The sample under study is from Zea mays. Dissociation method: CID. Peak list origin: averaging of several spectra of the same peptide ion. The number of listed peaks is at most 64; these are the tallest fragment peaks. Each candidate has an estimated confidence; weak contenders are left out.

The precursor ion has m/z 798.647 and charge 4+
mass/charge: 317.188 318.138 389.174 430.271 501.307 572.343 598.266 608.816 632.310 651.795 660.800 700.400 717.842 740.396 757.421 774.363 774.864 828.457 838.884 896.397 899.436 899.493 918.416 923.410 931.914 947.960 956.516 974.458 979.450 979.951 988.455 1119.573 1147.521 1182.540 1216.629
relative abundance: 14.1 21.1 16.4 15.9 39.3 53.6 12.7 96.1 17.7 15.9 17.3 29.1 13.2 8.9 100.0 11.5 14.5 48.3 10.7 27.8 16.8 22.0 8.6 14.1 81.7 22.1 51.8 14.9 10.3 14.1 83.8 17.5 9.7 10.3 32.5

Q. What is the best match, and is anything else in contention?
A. GPQAPHHSPYFTINEDALPYGAAGQAALAAR
Match confidence: 99%

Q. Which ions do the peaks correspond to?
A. 317.188 is y3 | 430.271 is y4 | 501.307 is y5 | 572.343 is y6 | 700.400 is y7 | 757.421 is y8 | 828.457 is y9 | 899.493 is y10 | 956.516 is y11 | 1119.573 is y12 | 1216.629 is y13 | 608.816 is y13^2+ | 660.800 is b12^2+ | 774.363 is b14^2+ | 838.884 is b15^2+ | 896.397 is b16^2+ | 931.914 is b17^2+ | 988.455 is b18^2+ | 1182.540 is b22^2+ | 740.396 is y8-17 | 651.795 is b12-18^2+ | 979.450 is b18-18^2+ | 318.138 is PYG internal | 389.174 is PYGA internal | 774.864 is b14^2+ M+1 | 979.951 is b18-18^2+ M+1

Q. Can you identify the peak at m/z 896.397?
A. The peak at m/z 896.397 comes from b16^2+, that is, the first 16 residues (GPQAPHHSPYFTINED), charge 2+.

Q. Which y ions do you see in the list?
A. y3, y4, y5, y6, y7, y8, y9, y10, y11, y12 and y13.

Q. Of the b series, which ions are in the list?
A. b12, b14, b15, b16, b17, b18 and b22.